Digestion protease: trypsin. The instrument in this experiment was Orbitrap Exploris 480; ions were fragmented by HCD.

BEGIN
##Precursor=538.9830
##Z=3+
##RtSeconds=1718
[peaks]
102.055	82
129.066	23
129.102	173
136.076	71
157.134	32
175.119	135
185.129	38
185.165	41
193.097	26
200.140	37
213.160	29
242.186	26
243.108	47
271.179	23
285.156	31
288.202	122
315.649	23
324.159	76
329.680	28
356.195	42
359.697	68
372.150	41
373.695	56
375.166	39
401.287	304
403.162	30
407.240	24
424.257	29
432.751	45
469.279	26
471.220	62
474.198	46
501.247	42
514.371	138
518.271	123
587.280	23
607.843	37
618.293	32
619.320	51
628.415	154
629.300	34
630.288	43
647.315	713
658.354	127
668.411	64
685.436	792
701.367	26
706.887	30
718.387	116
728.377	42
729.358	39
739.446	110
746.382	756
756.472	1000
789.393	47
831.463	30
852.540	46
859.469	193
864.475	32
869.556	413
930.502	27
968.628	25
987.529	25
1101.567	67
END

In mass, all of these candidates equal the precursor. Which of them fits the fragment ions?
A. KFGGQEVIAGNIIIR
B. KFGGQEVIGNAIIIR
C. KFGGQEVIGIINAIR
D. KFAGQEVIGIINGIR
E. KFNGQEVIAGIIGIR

KFGGQEVIAGNIIIR, listed as A. The number of matched b and y ions is 18 for A, 14 for B, 11 for C, 4 for D and 4 for E.

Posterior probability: 99%
Interpreted peaks:
102.055 imm E
129.066 int AG
157.134 int IA-28
175.119 y1
185.129 int IA
185.165 int VI-28
213.160 int VI
243.108 int GGQ
271.179 y2-17
285.156 int GNI
288.202 y2
315.649 b6-17^2
324.159 b6^2
356.195 int IAGN
372.150 int GGQE
373.695 b7^2
401.287 y3
501.247 b5-17
514.371 y4
518.271 b5
619.320 a6
628.415 y5
629.300 b6-18
630.288 b6-17
647.315 b6
668.411 y6-17
685.436 y6
718.387 a7
728.377 b7-18
729.358 b7-17
739.446 y7-17
746.382 b7
756.472 y7
859.469 b8
869.556 y8
930.502 b9
968.628 y9
987.529 b10
1101.567 b11